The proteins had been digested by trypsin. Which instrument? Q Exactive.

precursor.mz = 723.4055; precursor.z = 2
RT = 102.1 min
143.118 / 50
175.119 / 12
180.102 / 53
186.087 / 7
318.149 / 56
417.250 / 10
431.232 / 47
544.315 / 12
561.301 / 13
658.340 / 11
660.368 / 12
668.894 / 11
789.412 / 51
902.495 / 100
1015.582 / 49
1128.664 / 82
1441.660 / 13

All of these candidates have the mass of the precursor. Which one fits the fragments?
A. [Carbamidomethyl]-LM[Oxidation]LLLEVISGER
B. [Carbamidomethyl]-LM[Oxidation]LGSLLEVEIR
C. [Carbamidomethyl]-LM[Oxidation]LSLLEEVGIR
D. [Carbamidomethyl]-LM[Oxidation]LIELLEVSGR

(A)
Compare the matched b and y ions: 10 for A, 6 for B, 5 for C and 8 for D.

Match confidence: high, 85%
Assigned peaks: 143.118 a_1, 175.119 y_1, 318.149 b_2, 431.232 b_3, 544.315 b_4, 561.301 y_5, 660.368 y_6, 789.412 y_7, 902.495 y_8, 1015.582 y_9, 1128.664 y_10